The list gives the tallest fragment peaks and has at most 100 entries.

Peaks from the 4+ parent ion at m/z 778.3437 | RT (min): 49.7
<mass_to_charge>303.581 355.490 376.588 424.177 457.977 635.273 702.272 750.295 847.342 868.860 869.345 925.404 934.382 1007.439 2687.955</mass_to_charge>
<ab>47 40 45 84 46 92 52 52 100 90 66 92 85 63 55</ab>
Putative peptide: QTLGPQQGC[Propionamide]GGYLTGSDHSFASPDSDSNGR, probability 0.60; else none of these, probability 0.40
Peak assignments: 424.177 is y8^2, 635.273 is y6, 750.295 is y7, 847.342 is y8, 868.860 is y17^2, 925.404 is y18^2, 934.382 is y9

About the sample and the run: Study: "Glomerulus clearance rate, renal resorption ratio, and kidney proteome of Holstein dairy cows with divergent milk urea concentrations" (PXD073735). Species: Bos taurus. Enzyme used for proteolysis: trypsin. Data were collected on Q Exactive HF.